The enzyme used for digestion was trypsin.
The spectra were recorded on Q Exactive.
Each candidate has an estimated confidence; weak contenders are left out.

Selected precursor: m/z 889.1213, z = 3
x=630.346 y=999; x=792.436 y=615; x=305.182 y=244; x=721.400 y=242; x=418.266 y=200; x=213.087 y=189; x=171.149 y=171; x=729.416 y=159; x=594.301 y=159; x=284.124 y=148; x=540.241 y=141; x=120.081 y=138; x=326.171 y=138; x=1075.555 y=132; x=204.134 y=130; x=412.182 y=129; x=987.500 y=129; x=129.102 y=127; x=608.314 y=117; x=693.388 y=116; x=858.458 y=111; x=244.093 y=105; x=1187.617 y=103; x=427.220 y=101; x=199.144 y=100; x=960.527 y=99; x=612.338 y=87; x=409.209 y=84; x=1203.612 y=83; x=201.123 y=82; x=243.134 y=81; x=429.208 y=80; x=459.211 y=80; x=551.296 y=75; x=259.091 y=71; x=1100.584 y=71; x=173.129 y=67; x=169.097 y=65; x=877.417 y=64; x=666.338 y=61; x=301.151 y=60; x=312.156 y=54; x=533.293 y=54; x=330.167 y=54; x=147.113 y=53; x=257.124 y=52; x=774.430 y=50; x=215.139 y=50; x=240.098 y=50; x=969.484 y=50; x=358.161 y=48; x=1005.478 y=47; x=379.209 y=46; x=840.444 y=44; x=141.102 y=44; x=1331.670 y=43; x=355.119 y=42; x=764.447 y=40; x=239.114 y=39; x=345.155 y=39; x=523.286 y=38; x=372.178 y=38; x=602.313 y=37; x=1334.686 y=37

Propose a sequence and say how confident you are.
VVSGAHGLAPADQQFSLEEVPDLTGK (confidence 99%)

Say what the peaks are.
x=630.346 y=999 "y6"; x=792.436 y=615 "b9"; x=305.182 y=244 "y3"; x=721.400 y=242 "b8"; x=418.266 y=200 "y4"; x=213.087 y=189 "internal-PD"; x=171.149 y=171 "a2"; x=729.416 y=159 "y7"; x=594.301 y=159 "?"; x=284.124 y=148 "internal-PAD"; x=540.241 y=141 "internal-PADQQ"; x=120.081 y=138 "immonium F"; x=326.171 y=138 "internal-EVP"; x=1075.555 y=132 "b12"; x=204.134 y=130 "y2"; x=412.182 y=129 "internal-PADQ"; x=987.500 y=129 "y9"; x=129.102 y=127 "y1-H2O"; x=608.314 y=117 "b7"; x=693.388 y=116 "?"; x=858.458 y=111 "y8"; x=244.093 y=105 "internal-DQ"; x=1187.617 y=103 "y11"; x=427.220 y=101 "internal-PDLT"; x=199.144 y=100 "b2"; x=960.527 y=99 "b11"; x=612.338 y=87 "y6-H2O"; x=409.209 y=84 "?"; x=1203.612 y=83 "b13"; x=201.123 y=82 "y4-NH3(2+)"; x=243.134 y=81 "internal-LE"; x=429.208 y=80 "?"; x=459.211 y=80 "internal-SLEE"; x=551.296 y=75 "b6"; x=259.091 y=71 "internal-EE"; x=1100.584 y=71 "y10"; x=173.129 y=67 "?"; x=169.097 y=65 "internal-AP"; x=877.417 y=64 "?"; x=666.338 y=61 "b14(2+)"; x=301.151 y=60 "?"; x=312.156 y=54 "internal-VPD"; x=533.293 y=54 "y5"; x=330.167 y=54 "internal-SLE"; x=147.113 y=53 "y1"; x=257.124 y=52 "internal-QQ"; x=774.430 y=50 "b9-H2O"; x=215.139 y=50 "internal-LT"; x=240.098 y=50 "?"; x=969.484 y=50 "y9-H2O"; x=358.161 y=48 "internal-EEV"; x=1005.478 y=47 "?"; x=379.209 y=46 "internal-AHGL"; x=840.444 y=44 "y8-H2O"; x=141.102 y=44 "internal-AP-CO"; x=1331.670 y=43 "b14"; x=355.119 y=42 "?"; x=764.447 y=40 "?"; x=239.114 y=39 "?"; x=345.155 y=39 "?"; x=523.286 y=38 "?"; x=372.178 y=38 "internal-LEE"; x=602.313 y=37 "b13(2+)"; x=1334.686 y=37 "y12"

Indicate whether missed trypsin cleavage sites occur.
Missed cleavages: none.